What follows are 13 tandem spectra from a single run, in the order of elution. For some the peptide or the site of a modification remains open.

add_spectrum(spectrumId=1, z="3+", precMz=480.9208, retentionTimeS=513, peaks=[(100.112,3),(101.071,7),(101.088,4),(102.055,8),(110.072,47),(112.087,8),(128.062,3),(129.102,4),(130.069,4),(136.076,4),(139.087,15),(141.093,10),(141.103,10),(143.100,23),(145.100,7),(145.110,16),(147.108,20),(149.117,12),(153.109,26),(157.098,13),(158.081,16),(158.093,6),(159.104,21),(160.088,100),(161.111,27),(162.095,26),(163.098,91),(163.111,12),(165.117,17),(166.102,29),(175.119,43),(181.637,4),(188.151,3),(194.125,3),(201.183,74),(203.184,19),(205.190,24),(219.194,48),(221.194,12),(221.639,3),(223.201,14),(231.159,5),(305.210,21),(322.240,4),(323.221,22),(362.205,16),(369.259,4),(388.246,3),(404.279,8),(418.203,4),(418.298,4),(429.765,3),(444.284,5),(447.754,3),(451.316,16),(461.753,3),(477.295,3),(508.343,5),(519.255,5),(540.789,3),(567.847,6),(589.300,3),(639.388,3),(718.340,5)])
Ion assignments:
175.12  y1 +R
418.20  y4 +GAD
519.26  y5 +T
718.34  y7 +AQ
231.16  b1++ +(itraq8)-R
362.21  b3++ +FD
461.75  b5++ +AQ
540.79  b7++ +TG
158.09  y1-NH3
101.07  Q immonium
112.09  R-NH3 immonium
305.21  whole tag
Sequences that fit:
  (itraq8)-RFDAQTGADR (confidence 0.90)
Share of listed intensity explained: 13%

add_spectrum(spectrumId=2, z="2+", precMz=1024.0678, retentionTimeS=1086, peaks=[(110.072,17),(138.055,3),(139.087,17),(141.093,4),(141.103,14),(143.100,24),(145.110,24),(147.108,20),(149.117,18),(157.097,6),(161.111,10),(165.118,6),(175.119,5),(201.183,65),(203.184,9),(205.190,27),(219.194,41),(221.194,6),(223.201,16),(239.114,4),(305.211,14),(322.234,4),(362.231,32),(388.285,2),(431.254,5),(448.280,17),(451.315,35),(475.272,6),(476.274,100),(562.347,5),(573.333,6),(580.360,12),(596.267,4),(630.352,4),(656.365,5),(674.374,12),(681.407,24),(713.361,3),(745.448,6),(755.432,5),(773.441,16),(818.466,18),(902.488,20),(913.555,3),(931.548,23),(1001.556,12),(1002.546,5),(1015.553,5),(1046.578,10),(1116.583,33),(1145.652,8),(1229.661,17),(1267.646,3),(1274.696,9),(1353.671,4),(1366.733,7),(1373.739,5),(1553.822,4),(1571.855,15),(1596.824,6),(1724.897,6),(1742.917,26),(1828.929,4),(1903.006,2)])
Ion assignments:
451.32  y1 +K(itraq8)
580.36  y2 +E
681.41  y3 +T
818.47  y4 +H
931.55  y5 +L
1046.58  y6 +D
1145.65  y7 +V
1274.70  y8 +E
1373.74  y9 +V
1571.86  y11 +PT
362.23  b1 +(itraq8)-G
476.27  b2 +N
573.33  b3 +P
674.37  b4 +T
773.44  b5 +V
902.49  b6 +E
1001.56  b7 +V
1116.58  b8 +D
1229.66  b9 +L
1366.73  b10 +H
1596.82  b12 +TE
562.35  y2-H2O
913.56  y5-H2O
1553.82  y11-H2O
656.37  b4-H2O
755.43  b5-H2O
448.28  a2
745.45  a5
1015.55  precursor-NH3++
239.11  internal HT
110.07  H immonium
305.21  whole tag
Sequences that fit:
  (itraq8)-GNPTVEVDLHTEK(itraq8) (confidence 0.99)
Share of listed intensity explained: 56%

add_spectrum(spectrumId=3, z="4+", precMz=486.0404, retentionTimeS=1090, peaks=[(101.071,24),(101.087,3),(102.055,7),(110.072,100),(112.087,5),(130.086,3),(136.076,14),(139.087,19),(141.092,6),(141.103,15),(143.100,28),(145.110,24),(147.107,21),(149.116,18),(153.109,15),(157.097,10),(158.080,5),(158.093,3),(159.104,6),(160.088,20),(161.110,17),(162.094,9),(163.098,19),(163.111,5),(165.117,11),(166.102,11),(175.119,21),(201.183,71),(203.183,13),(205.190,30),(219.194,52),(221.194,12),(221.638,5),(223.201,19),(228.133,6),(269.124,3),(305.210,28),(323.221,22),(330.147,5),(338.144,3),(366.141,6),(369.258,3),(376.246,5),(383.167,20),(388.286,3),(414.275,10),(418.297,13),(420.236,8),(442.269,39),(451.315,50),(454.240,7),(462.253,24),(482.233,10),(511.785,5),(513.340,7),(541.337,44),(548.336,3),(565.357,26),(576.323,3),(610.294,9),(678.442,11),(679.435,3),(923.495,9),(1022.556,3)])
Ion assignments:
451.32  y1 +K(itraq8)
565.36  y2 +N
678.44  y3 +L
442.27  b1 +(itraq8)-H
221.64  b1++
541.34  b2 +V
923.50  b7
462.25  b7++
1022.56  b8 +V
511.79  b8++
548.34  y2-NH3
414.28  a1
513.34  a2
269.12  internal PGGG
383.17  internal PGGGN
482.23  internal PGGGNV
101.07  Q immonium
110.07  H immonium
305.21  whole tag
Sequences that fit:
  (itraq8)-HVPGGGNVQILNK(itraq8) (confidence 0.99)
Share of listed intensity explained: 41%

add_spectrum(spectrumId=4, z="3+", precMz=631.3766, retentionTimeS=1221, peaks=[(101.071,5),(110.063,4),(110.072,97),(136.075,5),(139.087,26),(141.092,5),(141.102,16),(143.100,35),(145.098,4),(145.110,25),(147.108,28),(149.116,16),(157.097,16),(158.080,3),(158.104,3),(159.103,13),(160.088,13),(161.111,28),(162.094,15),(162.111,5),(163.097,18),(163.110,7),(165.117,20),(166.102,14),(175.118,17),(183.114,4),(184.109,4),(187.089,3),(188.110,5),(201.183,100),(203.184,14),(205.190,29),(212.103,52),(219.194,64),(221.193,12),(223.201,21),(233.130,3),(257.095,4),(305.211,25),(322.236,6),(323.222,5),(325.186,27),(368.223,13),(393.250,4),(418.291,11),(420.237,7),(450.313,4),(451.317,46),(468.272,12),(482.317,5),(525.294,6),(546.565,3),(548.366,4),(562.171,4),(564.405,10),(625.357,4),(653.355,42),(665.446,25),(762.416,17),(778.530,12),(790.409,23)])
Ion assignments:
451.32  y1 +K(itraq8)
564.41  y2 +L
665.45  y3 +T
778.53  y4 +I
468.27  b1 +(itraq8)-Y
525.29  b2 +G
653.36  b3 +Q
790.41  b4 +H
625.36  a3
762.42  a4
325.19  internal PNI
101.07  Q immonium
110.07  H immonium
136.08  Y immonium
305.21  whole tag
Sequences that fit:
  (itraq8)-YGQHPNIITLK(itraq8) (confidence 0.99)
Share of listed intensity explained: 33%

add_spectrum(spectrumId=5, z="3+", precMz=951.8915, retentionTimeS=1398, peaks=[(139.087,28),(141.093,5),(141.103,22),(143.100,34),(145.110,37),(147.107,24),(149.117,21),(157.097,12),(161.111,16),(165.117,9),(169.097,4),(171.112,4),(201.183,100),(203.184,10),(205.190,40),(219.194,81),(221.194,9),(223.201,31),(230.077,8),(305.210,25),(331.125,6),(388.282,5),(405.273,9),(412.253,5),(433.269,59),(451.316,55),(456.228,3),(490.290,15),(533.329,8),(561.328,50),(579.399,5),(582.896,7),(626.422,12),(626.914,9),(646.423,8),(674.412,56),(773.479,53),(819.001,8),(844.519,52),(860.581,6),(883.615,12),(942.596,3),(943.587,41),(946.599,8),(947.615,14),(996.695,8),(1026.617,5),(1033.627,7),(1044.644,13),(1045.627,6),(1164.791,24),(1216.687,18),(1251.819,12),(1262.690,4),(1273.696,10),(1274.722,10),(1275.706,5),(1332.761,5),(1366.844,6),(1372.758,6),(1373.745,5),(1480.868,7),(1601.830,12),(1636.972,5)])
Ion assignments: nothing assigned
Sequences that fit: no reliable match

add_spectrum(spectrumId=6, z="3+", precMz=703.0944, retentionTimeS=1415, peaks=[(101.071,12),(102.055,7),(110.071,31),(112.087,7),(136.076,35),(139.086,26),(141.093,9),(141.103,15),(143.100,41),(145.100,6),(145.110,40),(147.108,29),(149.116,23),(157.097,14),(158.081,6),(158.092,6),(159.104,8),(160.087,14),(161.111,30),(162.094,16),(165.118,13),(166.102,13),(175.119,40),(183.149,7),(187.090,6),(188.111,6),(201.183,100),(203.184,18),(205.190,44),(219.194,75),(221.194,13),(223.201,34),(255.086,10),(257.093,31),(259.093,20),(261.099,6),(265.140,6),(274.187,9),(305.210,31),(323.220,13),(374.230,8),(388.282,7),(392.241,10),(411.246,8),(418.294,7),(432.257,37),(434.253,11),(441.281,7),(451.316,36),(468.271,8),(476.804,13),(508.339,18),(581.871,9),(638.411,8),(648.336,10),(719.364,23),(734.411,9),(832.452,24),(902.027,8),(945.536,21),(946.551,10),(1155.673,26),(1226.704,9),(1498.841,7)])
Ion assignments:
175.12  y1 +R
432.26  y4 +VAS
648.34  y6 +TD
719.36  y7 +A
832.45  y8 +I
945.54  y9 +L
1155.67  y11 +PI
1226.70  y12 +A
392.24  b1 +(itraq8)-S
441.28  b3++ +GK(itraq8)
476.80  b4++ +A
581.87  b6++ +PI
638.41  b7++ +L
158.09  y1-NH3
265.14  y5-H2O++
112.09  R-NH3 immonium
305.21  whole tag
Sequences that fit:
  (itraq8)-SGK(itraq8)APILIATDVASR (confidence 0.99)
Share of listed intensity explained: 24%

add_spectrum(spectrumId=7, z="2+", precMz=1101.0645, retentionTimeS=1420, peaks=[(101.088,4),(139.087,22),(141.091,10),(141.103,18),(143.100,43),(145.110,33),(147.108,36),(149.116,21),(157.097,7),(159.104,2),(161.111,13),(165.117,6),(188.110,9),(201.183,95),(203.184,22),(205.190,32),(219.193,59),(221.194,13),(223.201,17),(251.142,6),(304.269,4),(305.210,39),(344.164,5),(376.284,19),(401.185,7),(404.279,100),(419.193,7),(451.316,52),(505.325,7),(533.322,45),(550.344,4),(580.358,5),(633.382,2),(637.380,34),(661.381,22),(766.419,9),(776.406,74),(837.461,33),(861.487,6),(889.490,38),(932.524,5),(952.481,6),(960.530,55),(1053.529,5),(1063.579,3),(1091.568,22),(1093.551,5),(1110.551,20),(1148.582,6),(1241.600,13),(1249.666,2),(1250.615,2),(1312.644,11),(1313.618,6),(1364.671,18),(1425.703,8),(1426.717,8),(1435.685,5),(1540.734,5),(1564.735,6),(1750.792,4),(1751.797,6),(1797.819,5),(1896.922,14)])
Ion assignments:
451.32  y1 +K(itraq8)
580.36  y2 +E
637.38  y3 +G
766.42  y4 +E
837.46  y5 +A
952.48  y6 +D
1053.53  y7 +T
1110.55  y8 +G
1241.60  y9 +M
1312.64  y10 +A
1425.70  y11 +L
1540.73  y12 +D
1797.82  y14 +EQ
404.28  b1 +(itraq8)-V
533.32  b2 +E
661.38  b3 +Q
776.41  b4 +D
889.49  b5 +L
960.53  b6 +A
1091.57  b7 +M
1148.58  b8 +G
1364.67  b10 +TD
1435.69  b11 +A
1564.74  b12 +E
1750.79  b14 +GE
376.28  a1
505.33  a2
633.38  a3
932.52  a6
305.21  whole tag
1426.72  y11 13C
1751.80  b14 13C
Sequences that fit:
  (itraq8)-VEQDLAMGTDAEGEK(itraq8) (confidence 0.99)
Share of listed intensity explained: 56%

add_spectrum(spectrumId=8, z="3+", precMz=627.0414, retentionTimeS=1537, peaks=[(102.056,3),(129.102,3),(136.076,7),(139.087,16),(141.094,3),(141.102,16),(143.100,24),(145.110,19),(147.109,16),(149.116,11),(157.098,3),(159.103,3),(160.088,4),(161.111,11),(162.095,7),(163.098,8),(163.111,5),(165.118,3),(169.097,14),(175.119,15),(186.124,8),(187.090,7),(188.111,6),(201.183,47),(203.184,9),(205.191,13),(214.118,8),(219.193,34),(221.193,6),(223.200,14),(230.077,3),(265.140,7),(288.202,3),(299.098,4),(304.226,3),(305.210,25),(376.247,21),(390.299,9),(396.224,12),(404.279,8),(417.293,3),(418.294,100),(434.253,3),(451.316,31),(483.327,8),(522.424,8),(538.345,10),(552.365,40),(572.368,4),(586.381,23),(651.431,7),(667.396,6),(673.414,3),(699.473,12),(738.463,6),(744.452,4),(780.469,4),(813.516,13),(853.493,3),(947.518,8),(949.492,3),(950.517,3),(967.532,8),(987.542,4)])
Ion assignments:
451.32  y1 +K(itraq8)
552.37  y2 +T
651.43  y3 +V
738.46  y4 +S
853.49  y5 +D
967.53  y6 +N
418.29  b1 +(itraq8)-I
586.38  b3 +PA
699.47  b4 +I
813.52  b5 +N
950.52  y6-NH3
390.30  a1
396.22  internal PAIN
305.21  whole tag
Sequences that fit:
  (itraq8)-IPAINVNDSVTK(itraq8) (confidence 0.99)
Share of listed intensity explained: 39%

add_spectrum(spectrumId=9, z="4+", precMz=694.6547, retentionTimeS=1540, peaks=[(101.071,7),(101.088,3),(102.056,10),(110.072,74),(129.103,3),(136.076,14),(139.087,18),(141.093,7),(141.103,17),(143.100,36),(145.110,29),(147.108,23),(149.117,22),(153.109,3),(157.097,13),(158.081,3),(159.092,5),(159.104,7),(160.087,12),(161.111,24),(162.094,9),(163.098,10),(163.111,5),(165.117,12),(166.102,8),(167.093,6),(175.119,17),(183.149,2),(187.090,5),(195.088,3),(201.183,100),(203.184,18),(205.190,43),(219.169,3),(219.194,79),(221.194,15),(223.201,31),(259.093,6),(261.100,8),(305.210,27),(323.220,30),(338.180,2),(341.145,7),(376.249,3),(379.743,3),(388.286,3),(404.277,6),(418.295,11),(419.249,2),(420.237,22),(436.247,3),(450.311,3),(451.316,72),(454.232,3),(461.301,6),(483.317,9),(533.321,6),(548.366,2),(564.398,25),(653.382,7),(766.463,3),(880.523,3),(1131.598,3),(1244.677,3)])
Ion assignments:
451.32  y1 +K(itraq8)
564.40  y2 +I
379.74  y4++ +GH
1131.60  y7 +DEE
1244.68  y8 +L
420.24  b1 +(itraq8)-D
533.32  b2 +L
483.32  b3++ +K(itraq8)
653.38  b6++ +PEN
766.46  b8++ +IL
880.52  b10++ +LD
341.15  internal PEN
102.06  E immonium
110.07  H immonium
305.21  whole tag
Sequences that fit:
  (itraq8)-DLK(itraq8)PENILLDEEGHIK(itraq8) (confidence 0.99)
Share of listed intensity explained: 28%

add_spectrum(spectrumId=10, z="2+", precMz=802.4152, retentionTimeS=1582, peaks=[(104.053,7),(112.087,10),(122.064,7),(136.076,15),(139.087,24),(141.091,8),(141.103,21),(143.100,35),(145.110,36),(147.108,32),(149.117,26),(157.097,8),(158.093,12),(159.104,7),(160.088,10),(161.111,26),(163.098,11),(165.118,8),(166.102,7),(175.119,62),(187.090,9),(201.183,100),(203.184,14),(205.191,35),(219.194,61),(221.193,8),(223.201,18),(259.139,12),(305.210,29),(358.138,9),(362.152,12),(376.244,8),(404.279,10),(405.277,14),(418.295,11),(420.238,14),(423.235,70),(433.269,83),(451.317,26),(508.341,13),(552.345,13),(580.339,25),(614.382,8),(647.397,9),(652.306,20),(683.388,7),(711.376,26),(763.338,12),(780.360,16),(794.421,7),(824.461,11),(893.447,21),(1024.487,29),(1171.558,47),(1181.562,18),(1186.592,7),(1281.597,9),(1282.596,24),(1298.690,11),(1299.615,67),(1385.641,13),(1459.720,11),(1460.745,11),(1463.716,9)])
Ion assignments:
175.12  y1 +R
423.24  y3 +FT
652.31  y6 +GGD
780.36  y7 +Q
893.45  y8 +I
1024.49  y9 +M
1171.56  y10 +F
433.27  b1 +(itraq8)-Q
580.34  b2 +F
711.38  b3 +M
824.46  b4 +I
158.09  y1-NH3
259.14  y2-NH3
763.34  y7-NH3
405.28  a1
552.35  a2
683.39  a3
358.14  internal QGGD
104.05  M immonium
112.09  R-NH3 immonium
305.21  whole tag
Sequences that fit:
  (itraq8)-QFMIQGGDFTR (confidence 0.99)
Share of listed intensity explained: 39%

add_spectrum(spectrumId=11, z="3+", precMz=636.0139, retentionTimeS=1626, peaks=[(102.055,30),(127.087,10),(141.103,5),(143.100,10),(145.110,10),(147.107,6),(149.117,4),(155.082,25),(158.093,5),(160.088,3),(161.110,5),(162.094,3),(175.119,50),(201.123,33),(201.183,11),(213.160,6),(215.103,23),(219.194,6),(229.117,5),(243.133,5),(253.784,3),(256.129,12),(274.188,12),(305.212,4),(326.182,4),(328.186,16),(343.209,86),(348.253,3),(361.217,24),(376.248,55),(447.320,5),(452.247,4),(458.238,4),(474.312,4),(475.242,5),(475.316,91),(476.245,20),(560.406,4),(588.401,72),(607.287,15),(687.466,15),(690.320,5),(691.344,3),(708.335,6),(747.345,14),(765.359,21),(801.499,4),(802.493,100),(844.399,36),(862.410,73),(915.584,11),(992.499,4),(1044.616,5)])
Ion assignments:
175.12  y1 +R
274.19  y2 +V
361.22  y3 +S
476.25  y4 +D
607.29  y5 +M
708.34  y6 +T
765.36  y7 +G
862.41  y8 +P
376.25  b1 +(itraq8)-A
475.32  b2 +V
588.40  b3 +L
687.47  b4 +V
802.49  b5 +D
915.58  b6 +L
1044.62  b7 +E
158.09  y1-NH3
343.21  y3-H2O
458.24  y4-H2O
690.32  y6-H2O
747.35  y7-H2O
844.40  y8-H2O
348.25  a1
447.32  a2
560.41  a3
127.09  internal PG-CO
155.08  internal PG
201.12  internal DL-CO
213.16  internal VL
215.10  internal VD
229.12  internal DL
243.13  internal LE
256.13  internal PGT
328.19  internal LVD
102.06  E immonium
305.21  whole tag
Sequences that fit:
  (itraq8)-AVLVDLEPGTMDSVR (confidence 0.99)
Share of listed intensity explained: 90%

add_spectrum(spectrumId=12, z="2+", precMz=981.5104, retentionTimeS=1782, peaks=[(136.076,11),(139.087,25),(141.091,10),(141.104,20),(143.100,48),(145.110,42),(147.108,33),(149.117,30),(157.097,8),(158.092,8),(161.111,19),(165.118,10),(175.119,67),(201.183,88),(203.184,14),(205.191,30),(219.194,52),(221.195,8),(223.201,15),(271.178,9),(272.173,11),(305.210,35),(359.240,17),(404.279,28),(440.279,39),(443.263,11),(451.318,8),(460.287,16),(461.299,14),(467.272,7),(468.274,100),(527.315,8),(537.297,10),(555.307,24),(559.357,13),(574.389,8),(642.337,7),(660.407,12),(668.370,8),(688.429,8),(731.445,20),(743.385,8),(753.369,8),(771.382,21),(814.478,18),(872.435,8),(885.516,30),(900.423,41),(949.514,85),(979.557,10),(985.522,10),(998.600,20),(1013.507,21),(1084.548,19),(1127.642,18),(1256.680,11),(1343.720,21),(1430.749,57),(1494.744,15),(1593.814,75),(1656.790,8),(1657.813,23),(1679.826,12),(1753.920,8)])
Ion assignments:
175.12  y1 +R
359.24  y3 +AL
460.29  y4 +T
559.36  y5 +V
660.41  y6 +T
731.45  y7 +A
949.51  y9 +AM(ox)
1494.74  y14
468.27  b1 +(itraq8)-Y
555.31  b2 +S
642.34  b3 +S
771.38  b4 +E
900.42  b5 +E
1013.51  b6 +I
1084.55  b7 +A
158.09  y1-NH3
271.18  y2-NH3
443.26  y4-NH3
814.48  y8-CH4SO
885.52  y9-CH4SO
998.60  y10-CH4SO
1127.64  y11-CH4SO
1256.68  y12-CH4SO
1343.72  y13-CH4SO
1430.75  y14-CH4SO
537.30  b2-H2O
753.37  b4-H2O
1656.79  b13-H2O
440.28  a1
527.32  a2
743.39  a4
872.44  a5
136.08  Y immonium
305.21  whole tag
Sequences that fit:
  (itraq8)-YSSEEIAM(ox)ATVTALR (confidence 0.99)
Share of listed intensity explained: 54%

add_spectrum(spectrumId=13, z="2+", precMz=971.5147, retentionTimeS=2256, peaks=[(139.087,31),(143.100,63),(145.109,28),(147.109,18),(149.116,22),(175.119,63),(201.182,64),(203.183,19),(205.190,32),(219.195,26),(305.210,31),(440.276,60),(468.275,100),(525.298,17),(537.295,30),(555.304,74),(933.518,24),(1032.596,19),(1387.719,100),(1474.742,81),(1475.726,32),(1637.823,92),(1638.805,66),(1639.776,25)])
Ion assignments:
175.12  y1 +R
933.52  y9
1032.60  y10 +V
1387.72  y13 +PEE
1474.74  y14 +S
468.28  b1 +(itraq8)-Y
555.30  b2 +S
537.30  b2-H2O
440.28  a1
305.21  whole tag
Sequences that fit:
  (itraq8)-YSPEEVAMATVTALR (confidence 0.90)
Share of listed intensity explained: 52%

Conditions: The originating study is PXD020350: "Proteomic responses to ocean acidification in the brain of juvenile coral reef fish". The specimen is from Acanthochromis polyacanthus. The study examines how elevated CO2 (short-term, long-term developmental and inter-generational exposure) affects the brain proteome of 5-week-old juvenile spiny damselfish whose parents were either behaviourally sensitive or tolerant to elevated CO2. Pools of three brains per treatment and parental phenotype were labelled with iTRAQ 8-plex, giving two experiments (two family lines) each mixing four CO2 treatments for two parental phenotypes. The sample: material: whole brain; time: juvenile, 5 weeks old; extract: protein, tryptic peptides, SCX fractionated; mixed channels: control and elevated CO2 (short-term, long-term, inter-generational) for sensitive and tolerant parental phenotypes. Protein digestion was performed with trypsin. MS/MS acquired on Q Exactive HF.